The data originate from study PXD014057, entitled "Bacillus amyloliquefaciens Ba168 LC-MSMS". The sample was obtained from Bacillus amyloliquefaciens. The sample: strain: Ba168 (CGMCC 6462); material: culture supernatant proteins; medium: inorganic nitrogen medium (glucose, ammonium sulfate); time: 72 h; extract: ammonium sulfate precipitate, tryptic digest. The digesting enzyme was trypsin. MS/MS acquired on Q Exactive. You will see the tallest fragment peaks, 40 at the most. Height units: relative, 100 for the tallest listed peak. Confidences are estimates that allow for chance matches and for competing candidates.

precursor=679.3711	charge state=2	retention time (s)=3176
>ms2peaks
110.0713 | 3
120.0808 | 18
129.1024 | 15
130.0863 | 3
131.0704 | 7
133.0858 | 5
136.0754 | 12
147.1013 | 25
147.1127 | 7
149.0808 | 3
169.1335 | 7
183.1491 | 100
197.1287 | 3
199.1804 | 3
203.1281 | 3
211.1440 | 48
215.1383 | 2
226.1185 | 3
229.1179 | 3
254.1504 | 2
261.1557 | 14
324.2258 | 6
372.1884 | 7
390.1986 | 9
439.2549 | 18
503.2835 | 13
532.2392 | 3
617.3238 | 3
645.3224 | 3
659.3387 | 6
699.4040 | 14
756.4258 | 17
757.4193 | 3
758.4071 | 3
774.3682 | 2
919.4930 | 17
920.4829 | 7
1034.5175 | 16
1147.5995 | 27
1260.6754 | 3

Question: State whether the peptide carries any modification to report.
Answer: The answer is no.

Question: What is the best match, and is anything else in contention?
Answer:
- PILDYGPVIENK (prob. 99%)

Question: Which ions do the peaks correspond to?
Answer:
* 129.10 = y1-H2O
* 130.09 = y1-NH3
* 136.08 = imm Y
* 147.11 = y1
* 169.13 = PV-CO internal
* 183.15 = a2
* 197.13 = PV internal
* 211.14 = b2
* 229.12 = LD internal
* 254.15 = GPV internal
* 261.16 = y2
* 324.23 = b3
* 372.19 = y3-H2O
* 390.20 = y3
* 439.25 = b4
* 503.28 = y4
* 659.34 = b6
* 699.40 = y6
* 756.43 = y7
* 919.49 = y8
* 1034.52 = y9
* 1147.60 = y10
* 1260.68 = y11

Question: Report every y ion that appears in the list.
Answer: y1, y2, y3, y4, y6, y7, y8, y9, y10 and y11.

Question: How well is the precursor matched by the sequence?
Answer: A theoretical m/z of 679.3717 puts the error at -0.9 ppm.